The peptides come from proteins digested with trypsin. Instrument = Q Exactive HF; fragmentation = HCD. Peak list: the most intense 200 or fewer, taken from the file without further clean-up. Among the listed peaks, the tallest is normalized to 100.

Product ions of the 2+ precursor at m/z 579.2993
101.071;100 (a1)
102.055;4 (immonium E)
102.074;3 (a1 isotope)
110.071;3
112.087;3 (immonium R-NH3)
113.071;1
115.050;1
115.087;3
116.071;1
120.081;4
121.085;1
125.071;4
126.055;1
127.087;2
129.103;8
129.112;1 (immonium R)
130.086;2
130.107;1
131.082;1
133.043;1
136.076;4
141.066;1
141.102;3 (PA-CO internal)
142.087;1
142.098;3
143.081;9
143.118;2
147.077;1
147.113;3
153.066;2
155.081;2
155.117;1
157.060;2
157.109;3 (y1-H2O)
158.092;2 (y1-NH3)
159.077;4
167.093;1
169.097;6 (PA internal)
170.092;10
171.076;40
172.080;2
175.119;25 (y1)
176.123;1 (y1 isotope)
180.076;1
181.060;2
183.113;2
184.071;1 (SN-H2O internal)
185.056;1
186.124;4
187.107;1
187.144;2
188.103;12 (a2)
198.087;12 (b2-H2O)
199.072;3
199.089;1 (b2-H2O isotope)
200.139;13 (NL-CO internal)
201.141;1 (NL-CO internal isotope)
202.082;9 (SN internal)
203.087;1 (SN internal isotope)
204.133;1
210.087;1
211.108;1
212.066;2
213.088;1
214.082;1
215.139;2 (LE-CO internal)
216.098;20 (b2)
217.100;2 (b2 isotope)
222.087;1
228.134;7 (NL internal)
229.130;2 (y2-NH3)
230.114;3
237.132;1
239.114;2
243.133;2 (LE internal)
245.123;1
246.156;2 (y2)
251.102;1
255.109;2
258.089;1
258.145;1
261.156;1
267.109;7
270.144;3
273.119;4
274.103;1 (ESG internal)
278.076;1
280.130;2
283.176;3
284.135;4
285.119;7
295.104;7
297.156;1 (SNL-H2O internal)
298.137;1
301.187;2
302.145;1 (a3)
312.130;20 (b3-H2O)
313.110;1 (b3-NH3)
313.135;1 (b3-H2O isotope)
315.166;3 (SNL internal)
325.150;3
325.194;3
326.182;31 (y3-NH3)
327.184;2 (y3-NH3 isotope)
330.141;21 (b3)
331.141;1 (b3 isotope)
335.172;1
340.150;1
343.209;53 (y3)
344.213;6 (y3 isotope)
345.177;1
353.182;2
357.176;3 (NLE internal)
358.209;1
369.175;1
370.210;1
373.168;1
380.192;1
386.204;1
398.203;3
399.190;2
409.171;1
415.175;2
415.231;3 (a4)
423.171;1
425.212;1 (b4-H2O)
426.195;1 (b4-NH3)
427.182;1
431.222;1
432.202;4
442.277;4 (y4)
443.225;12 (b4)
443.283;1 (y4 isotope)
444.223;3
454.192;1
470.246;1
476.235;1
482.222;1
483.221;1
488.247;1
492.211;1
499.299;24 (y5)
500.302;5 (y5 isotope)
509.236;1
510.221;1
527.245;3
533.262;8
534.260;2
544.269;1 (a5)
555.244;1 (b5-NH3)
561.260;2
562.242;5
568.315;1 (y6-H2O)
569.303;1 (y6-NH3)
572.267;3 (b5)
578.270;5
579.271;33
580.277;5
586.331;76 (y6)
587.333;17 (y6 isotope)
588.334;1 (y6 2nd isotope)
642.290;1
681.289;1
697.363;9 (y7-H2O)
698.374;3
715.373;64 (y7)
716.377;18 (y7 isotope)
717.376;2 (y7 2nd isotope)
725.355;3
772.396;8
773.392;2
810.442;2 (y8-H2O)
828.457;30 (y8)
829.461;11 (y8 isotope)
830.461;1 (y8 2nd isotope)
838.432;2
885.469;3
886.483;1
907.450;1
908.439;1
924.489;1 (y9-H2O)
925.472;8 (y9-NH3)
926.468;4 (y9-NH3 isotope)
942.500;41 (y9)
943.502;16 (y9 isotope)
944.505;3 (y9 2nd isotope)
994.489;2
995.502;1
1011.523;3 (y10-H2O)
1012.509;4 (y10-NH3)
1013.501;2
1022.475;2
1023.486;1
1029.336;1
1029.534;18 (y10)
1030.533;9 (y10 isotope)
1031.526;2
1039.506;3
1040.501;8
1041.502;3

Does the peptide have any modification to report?
Yes: carbamidomethylation on the N-terminus.

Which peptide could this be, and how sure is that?
(cam)-ASNLESGVPAR, 0.90

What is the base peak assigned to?
The ion observed at m/z 101.071 is a1. It represents the first residue (A), charge 1+, minus CO.

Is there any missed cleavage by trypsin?
Missed sites: 0.

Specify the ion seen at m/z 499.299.
For m/z 499.299, the assignment is y5: the last 5 residues (GVPAR), charge 1+.